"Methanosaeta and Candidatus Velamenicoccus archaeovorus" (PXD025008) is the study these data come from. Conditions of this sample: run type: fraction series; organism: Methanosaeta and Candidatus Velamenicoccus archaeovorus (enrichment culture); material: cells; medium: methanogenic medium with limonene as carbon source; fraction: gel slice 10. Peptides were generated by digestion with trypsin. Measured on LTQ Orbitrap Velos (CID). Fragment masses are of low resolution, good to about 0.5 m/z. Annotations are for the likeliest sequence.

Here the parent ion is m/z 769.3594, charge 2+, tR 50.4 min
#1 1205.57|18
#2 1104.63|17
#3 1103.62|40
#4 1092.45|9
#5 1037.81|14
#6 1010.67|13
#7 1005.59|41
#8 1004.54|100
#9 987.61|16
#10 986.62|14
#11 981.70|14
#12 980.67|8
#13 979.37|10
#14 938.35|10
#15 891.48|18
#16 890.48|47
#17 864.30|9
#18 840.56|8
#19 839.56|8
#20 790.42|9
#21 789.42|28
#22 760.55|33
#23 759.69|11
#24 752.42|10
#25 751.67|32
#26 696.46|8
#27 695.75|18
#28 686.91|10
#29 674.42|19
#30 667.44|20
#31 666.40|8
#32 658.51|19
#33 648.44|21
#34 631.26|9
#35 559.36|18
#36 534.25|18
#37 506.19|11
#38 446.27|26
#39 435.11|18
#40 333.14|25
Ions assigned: 333.14 = y3 +SAR | 446.27 = y4 +I | 559.36 = y5 +I | 674.42 = y6 +D | 789.42 = y7 +D | 890.48 = y8 +T | 1004.54 = y9 +N | 1103.62 = y10 +V | 667.44 = y12++ +N[Deamidated]D | 695.75 = y13++ +G | 435.11 = b4 | 534.25 = b5 +V | 864.30 = b8 +NTD | 979.37 = b9 +D | 1092.45 = b10 +I | 1205.57 = b11 +I | 658.51 = y12-H2O++ | 631.26 = b6-NH3 | 506.19 = a5 | 760.55 = prec-H2O++ | 790.42 = y7 iso1 | 891.48 = y8 iso1 | 1005.59 = y9 iso1 | 1104.63 = y10 iso1
First choice: FGN[Deamidated]DVNTDDIISAR
Certainty: 90%
Molecular formula: C64H100N18O26
Theoretical neutral mass: 1536.7056 Da
Precursor error: -0.9 ppm
Order not shown by the fragments: N3-D4, S12-R14